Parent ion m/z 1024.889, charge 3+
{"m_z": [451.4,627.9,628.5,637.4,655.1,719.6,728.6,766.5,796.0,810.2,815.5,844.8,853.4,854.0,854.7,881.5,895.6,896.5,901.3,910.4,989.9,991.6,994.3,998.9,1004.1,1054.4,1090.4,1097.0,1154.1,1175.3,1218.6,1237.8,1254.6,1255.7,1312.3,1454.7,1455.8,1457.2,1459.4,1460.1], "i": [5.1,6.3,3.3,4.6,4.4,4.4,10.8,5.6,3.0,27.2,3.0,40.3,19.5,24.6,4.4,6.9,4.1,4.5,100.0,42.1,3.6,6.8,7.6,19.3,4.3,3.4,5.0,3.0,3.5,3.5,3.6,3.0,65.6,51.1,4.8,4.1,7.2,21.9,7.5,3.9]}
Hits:
#1 (tmtpro)-NK(tmtpro)QELSFYSIPEFDEWK(tmtpro) (99%)
Molecular formula: C125[13C]21H217N25[15N]6O40; Theoretical neutral mass: 3071.6426 Da; Backbone bonds with an ion: 9 of 16; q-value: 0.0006; Protein match: DNA topoisomerase 2-beta (Top2b, Q64511); Protein's organism: Mus musculus
Matched peaks: 451.4 is y1 | 637.4 is y2 | 766.5 is y3 | 881.5 is y4 | 1254.6 is y7 | 627.9 is y7(2+) | 1454.7 is y9 | 655.1 is b6(2+) | 1455.8 is b7 | 728.6 is b7(2+) | 810.2 is b8(2+) | 853.4 is b9(2+) | 910.4 is b10(2+) | 1154.1 is b14(2+) | 1218.6 is b15(2+) | 844.8 is b9-H2O(2+) or b9-NH3(2+) | 1255.7 is y7 isotope

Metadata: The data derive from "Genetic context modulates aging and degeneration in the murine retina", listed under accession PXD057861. The origin of the sample is Mus musculus. Sample details: material: retina; mixed conditions: nine mouse strains at 4, 12 and 18 months, both sexes, plus pooled carrier channel. Enzymatic digestion was performed using trypsin. Instrument: Orbitrap Eclipse; fragmentation: CID. MS2 resolution: low (0.5 m/z tolerance).